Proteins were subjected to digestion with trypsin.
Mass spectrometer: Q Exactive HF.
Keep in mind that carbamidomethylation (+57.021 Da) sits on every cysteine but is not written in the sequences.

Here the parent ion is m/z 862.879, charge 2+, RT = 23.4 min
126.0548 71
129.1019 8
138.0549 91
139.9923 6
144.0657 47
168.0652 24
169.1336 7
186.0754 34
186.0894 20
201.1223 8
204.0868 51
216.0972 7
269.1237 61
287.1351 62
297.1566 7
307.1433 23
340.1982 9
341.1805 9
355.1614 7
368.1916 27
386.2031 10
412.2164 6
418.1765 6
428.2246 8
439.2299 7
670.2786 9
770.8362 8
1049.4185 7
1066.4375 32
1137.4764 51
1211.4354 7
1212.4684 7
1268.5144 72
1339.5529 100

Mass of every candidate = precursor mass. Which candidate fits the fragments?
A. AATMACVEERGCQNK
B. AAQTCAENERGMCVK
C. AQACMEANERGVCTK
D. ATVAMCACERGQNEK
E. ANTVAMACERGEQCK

E, namely ANTVAMACERGEQCK. For the b and y ions, the match counts are 0 for A, 0 for B, 0 for C, 0 for D and 9 for E.

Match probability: 0.99
Peak identities:
mz,ion
307.1433,y2
1066.4375,y8
1137.4764,y9
1268.5144,y10
1339.5529,y11
670.2786,y11²⁺
186.0894,b2
287.1351,b3
386.2031,b4
129.1019,y1-H2O
418.1765,y3-NH3
1049.4185,y8-NH3
269.1237,b3-H2O
368.1916,b4-H2O
439.2299,b5-H2O
201.1223,int. TV
216.0972,int. NT